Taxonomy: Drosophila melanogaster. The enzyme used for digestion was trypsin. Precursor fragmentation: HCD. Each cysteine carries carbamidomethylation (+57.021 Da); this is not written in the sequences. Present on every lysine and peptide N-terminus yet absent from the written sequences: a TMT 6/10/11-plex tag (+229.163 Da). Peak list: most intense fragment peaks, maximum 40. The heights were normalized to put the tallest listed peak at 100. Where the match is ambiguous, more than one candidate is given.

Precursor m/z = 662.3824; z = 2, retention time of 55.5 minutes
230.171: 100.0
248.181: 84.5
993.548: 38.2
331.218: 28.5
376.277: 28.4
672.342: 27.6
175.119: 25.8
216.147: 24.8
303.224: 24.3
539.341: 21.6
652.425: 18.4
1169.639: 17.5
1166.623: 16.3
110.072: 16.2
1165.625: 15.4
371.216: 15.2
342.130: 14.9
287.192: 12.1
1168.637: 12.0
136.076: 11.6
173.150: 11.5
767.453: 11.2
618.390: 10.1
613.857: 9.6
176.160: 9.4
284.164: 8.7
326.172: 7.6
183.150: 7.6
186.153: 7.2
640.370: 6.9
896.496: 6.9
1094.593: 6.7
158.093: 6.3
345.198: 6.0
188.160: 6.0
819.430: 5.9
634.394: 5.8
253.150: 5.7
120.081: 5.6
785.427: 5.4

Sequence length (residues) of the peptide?
Residue count: 7.

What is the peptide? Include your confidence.
TPEDIYK
Estimated confidence: 0.99
Next best: none in contention

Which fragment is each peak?
imm(Y) (136.076), cleaved tag (230.171), a1 (303.224), b1 (331.218), int. PED (342.130), y1 (376.277), y2 (539.341), y3 (652.425), b4 (672.342), y4 (767.453), b5 (785.427), y5 (896.496), y6 (993.548)

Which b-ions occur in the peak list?
b1, b4 and b5.

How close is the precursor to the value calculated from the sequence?
The calculated m/z is 662.3817, so the error is +1.1 ppm.

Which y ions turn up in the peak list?
y1, y2, y3, y4, y5 and y6.

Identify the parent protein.
26S proteasome non-ATPase regulatory subunit 2 (Rpn1, Q9VW54), residues 340 to 346.